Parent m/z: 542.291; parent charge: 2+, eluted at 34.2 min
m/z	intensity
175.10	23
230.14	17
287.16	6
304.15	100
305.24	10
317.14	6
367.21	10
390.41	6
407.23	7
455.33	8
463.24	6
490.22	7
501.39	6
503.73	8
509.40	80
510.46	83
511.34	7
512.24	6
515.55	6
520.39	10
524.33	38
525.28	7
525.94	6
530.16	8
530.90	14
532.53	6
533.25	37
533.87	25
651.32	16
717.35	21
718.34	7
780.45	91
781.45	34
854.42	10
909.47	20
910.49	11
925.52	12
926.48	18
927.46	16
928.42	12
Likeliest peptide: (tmt)-HGNIEER
P(correct): 80%
Other contenders: anything else (confidence 20%)
Neutral mass: 1082.567 Da
Peak identities: 175.10 y1, 304.15 y2, 717.35 y6, 367.21 b1, 651.32 b4, 780.45 b5, 909.47 b6, 455.33 b6++, 287.16 y2-NH3, 407.23 b2-NH3, 520.39 b3-H2O, 510.46 a3, 533.25 p-H2O++, 718.34 y6 isotope, 781.45 b5 isotope, 910.49 b6 isotope

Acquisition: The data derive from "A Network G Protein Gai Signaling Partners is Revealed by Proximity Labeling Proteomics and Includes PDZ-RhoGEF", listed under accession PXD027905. Sample species: Homo sapiens. enzyme=trypsin. Data were collected with CID fragmentation on Orbitrap Fusion. Fragment m/z values are accurate only to about 0.5.